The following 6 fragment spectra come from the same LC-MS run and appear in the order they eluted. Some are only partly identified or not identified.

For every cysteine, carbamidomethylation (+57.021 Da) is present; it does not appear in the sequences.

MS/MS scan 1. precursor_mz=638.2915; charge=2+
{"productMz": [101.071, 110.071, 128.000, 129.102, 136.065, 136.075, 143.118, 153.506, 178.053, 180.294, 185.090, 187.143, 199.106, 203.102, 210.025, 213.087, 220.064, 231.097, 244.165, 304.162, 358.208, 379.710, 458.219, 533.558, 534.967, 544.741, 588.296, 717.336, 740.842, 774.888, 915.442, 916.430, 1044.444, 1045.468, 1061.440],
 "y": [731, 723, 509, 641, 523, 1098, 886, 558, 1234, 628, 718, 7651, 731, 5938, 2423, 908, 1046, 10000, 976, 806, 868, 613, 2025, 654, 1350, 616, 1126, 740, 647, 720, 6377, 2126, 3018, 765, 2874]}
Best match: TEEPTETENPK picked at isotope +1 (99%)
Modifications: none
Explained intensity: 48%
Assigned peaks: 244.17 -> y2+; 358.21 -> y3+; 588.30 -> y5+; 717.34 -> y6+; 915.44 -> y8+; 458.22 -> y8++; 231.10 -> b2+; 129.10 -> y1-H2O+; 213.09 -> b2-H2O+; 203.10 -> a2+; 199.11 -> PT internal

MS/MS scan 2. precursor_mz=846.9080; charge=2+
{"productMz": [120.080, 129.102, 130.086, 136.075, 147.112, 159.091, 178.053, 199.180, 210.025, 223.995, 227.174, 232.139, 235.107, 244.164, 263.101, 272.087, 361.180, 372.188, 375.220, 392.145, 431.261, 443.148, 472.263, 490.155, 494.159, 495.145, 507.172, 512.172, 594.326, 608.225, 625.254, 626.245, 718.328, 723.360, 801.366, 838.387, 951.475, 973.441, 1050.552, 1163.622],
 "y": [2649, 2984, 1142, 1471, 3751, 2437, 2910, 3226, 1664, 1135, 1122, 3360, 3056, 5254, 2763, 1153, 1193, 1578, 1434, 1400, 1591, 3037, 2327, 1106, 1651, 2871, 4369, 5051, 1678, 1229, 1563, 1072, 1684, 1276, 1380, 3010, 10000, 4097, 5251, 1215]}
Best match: [Formyl]-NENGSLVLDEYGQVK (90%)
Modifications: formylation on the N-terminus
Mass error: +0.7 ppm
Explained intensity: 46%
Assigned peaks: 147.11 -> y1+; 431.26 -> y4+; 594.33 -> y5+; 723.36 -> y6+; 838.39 -> y7+; 951.48 -> y8+; 1050.55 -> y9+; 1163.62 -> y10+; 272.09 -> b2+; 443.15 -> b4+; 129.10 -> y1-H2O+; 130.09 -> y1-NH3+; 512.17 -> b5-H2O+; 625.25 -> b6-H2O+; 626.25 -> b6-NH3+; 372.19 -> NGSL internal; 136.08 -> immonium Y

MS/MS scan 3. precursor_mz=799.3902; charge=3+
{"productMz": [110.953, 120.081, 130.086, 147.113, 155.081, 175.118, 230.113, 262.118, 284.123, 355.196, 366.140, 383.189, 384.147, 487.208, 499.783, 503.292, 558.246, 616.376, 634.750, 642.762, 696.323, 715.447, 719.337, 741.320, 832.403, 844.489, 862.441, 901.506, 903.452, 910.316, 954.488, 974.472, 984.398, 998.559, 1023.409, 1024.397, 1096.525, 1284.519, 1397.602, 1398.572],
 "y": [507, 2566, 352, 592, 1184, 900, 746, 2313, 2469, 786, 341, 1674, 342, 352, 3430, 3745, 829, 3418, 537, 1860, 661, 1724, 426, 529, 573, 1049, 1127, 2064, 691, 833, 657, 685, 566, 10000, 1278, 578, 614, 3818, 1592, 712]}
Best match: FNINDHQDGGADIPGEVIGSALR picked at isotope +1 (99%)
Modifications: none
Explained intensity: 74%
Assigned peaks: 175.12 -> y1+; 503.29 -> y5+; 616.38 -> y6+; 715.45 -> y7+; 844.49 -> y8+; 901.51 -> y9+; 998.56 -> y10+; 499.78 -> y10++; 262.12 -> b2+; 1284.52 -> b12+; 642.76 -> b12++; 1397.60 -> b13+; 155.08 -> PG internal; 284.12 -> PGE internal; 383.19 -> DIPG internal; 120.08 -> immonium F

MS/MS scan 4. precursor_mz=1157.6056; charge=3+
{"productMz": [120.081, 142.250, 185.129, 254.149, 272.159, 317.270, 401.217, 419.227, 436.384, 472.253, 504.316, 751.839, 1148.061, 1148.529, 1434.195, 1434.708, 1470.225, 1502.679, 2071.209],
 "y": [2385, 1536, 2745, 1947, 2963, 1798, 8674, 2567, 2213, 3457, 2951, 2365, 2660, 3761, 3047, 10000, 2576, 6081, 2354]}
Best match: ALSFIAPSLVN[Deamidated]TTKPALATAPDADAQNDLVTESK (50%) / ALSFIAPSLVNTTKPALATAPDADAQNDLVTESK picked at isotope +1 (10%)
The extra dalton could be deamidation or an isotope peak.
Assigned peaks, taking the likeliest candidate: 1502.68 -> y14+; 751.84 -> y14++; 1434.71 -> y28++; 1470.23 -> y29++; 185.13 -> b2+; 272.16 -> b3+; 419.23 -> b4+; 254.15 -> b3-H2O+; 401.22 -> b4-H2O+; 120.08 -> immonium F

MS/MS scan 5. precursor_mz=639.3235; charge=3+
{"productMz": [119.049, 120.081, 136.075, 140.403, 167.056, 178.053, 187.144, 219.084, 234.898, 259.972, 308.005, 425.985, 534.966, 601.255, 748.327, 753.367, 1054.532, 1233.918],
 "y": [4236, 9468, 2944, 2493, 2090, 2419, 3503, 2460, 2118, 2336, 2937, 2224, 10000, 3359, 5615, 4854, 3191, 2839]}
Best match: IM[Oxidation]EPNFITSIINYDTK picked at isotope +1 (50%)
Assigned peaks: 753.37 -> y6+; 1054.53 -> y9+; 601.26 -> b5+; 748.33 -> b6+; 120.08 -> immonium F; 136.08 -> immonium Y

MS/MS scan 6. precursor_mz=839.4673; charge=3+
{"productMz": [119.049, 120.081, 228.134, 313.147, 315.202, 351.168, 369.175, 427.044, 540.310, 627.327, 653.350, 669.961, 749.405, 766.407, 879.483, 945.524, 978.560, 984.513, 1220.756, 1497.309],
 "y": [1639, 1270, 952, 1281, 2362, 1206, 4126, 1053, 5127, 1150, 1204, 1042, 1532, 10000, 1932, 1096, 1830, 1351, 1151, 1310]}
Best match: LEDGLVFPIPTNIQVIPEPQPAK picked at isotope +1 (90%)
Modifications: none
Explained intensity: 61%
Assigned peaks: 315.20 -> y3+; 540.31 -> y5+; 766.41 -> y7+; 879.48 -> y8+; 978.56 -> y9+; 627.33 -> b6+; 228.13 -> NI internal; 313.15 -> PTN internal; 120.08 -> immonium F

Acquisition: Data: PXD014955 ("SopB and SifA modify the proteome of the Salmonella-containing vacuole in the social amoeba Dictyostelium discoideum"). Species in the dataset: Dictyostelium discoideum and Salmonella enterica subsp. enterica serovar Typhimurium str. 14028S. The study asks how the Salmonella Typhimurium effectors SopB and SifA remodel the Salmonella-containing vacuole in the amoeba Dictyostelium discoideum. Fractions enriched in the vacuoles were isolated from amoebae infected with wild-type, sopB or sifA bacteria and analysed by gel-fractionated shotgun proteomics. Sample conditions: fraction: gel slice 1. Protease: trypsin. Peptides were fragmented with HCD and the spectra were recorded on Q Exactive.